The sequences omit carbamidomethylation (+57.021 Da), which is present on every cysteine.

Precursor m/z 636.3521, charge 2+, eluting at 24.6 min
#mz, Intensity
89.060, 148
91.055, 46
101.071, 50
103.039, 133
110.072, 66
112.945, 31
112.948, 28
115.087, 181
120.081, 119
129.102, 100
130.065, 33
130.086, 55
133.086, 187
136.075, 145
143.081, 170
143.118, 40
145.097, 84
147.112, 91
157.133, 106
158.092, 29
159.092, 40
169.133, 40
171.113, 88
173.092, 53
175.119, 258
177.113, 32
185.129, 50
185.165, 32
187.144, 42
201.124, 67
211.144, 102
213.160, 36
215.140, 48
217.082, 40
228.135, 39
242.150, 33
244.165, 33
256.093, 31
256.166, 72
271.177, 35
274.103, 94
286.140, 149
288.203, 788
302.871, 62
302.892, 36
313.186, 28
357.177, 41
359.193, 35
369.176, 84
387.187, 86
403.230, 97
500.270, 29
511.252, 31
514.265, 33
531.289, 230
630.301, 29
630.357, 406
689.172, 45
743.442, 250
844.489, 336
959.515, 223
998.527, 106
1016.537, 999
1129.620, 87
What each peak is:
175.12 → y_1
288.20 → y_2
403.23 → y_3
531.29 → y_4
630.36 → y_5
743.44 → y_6
844.49 → y_7
959.52 → y_8
1016.54 → y_9
1129.62 → y_10
143.08 → b_2
256.17 → b_3
313.19 → b_4
158.09 → y_1-NH3
271.18 → y_2-NH3
514.27 → y_4-NH3
998.53 → y_9-H2O
511.25 → b_6-H2O
115.09 → a_2
143.12 → internal IG-CO
157.13 → internal AI-CO
171.11 → internal IG
185.13 → internal AI
185.17 → internal LV-CO
187.14 → internal TL-CO
213.16 → internal LV
215.14 → internal TL
217.08 → internal DT
228.14 → internal VQ
242.15 → internal AIG
256.09 → internal GDT-H2O
274.10 → internal GDT
286.14 → internal IGD
357.18 → internal QDI
387.19 → internal IGDT
101.07 → Q immonium
Match: AAIGDTLVQDIR (99%)
Formula: C54H94N16O19 | Explained intensity: 73% | Neutral mass: 1270.690 Da | Order not shown by the fragments: none

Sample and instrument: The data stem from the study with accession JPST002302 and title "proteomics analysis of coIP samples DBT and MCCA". The biological source of the sample is Mus musculus. Sample details: genotype: wild type; treatment: IgG control pull-down. Digestion was done with trypsin. Acquired on Q Exactive with HCD.